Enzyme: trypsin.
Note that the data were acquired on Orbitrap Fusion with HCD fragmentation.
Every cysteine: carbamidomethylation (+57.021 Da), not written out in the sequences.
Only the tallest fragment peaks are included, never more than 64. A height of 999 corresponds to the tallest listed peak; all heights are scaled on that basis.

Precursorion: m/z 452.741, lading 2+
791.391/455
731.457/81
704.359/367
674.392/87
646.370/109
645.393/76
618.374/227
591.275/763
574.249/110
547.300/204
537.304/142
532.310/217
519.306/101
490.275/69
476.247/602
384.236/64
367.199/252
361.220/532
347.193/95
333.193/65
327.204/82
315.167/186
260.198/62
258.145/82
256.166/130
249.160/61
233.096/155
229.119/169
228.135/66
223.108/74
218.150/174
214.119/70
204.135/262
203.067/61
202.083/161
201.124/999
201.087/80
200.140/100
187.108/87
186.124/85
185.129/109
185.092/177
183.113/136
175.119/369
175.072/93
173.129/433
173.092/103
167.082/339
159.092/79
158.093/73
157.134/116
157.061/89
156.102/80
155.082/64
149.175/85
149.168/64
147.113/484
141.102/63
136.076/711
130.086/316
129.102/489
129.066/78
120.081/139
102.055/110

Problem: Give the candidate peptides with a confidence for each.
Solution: ISLN(deam)DSVR, probability 99%

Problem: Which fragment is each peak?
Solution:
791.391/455 [y7]
731.457/81 [unassigned]
704.359/367 [y6]
674.392/87 [unassigned]
646.370/109 [unassigned]
645.393/76 [unassigned]
618.374/227 [unassigned]
591.275/763 [y5]
574.249/110 [y5-NH3]
547.300/204 [unassigned]
537.304/142 [unassigned]
532.310/217 [unassigned]
519.306/101 [unassigned]
490.275/69 [unassigned]
476.247/602 [y4]
384.236/64 [unassigned]
367.199/252 [unassigned]
361.220/532 [y3]
347.193/95 [unassigned]
333.193/65 [unassigned]
327.204/82 [unassigned]
315.167/186 [unassigned]
260.198/62 [unassigned]
258.145/82 [unassigned]
256.166/130 [unassigned]
249.160/61 [unassigned]
233.096/155 [unassigned]
229.119/169 [unassigned]
228.135/66 [unassigned]
223.108/74 [unassigned]
218.150/174 [unassigned]
214.119/70 [unassigned]
204.135/262 [unassigned]
203.067/61 [unassigned]
202.083/161 [unassigned]
201.124/999 [b2]
201.087/80 [unassigned]
200.140/100 [unassigned]
187.108/87 [unassigned]
186.124/85 [unassigned]
185.129/109 [unassigned]
185.092/177 [unassigned]
183.113/136 [b2-H2O]
175.119/369 [y1]
175.072/93 [unassigned]
173.129/433 [a2]
173.092/103 [unassigned]
167.082/339 [unassigned]
159.092/79 [unassigned]
158.093/73 [y1-NH3]
157.134/116 [unassigned]
157.061/89 [unassigned]
156.102/80 [unassigned]
155.082/64 [unassigned]
149.175/85 [unassigned]
149.168/64 [unassigned]
147.113/484 [unassigned]
141.102/63 [unassigned]
136.076/711 [unassigned]
130.086/316 [unassigned]
129.102/489 [unassigned]
129.066/78 [unassigned]
120.081/139 [unassigned]
102.055/110 [unassigned]

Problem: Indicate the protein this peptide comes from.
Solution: Serine-type D-Ala-D-Ala carboxypeptidase (dac, D5RE18), residues 213 to 220.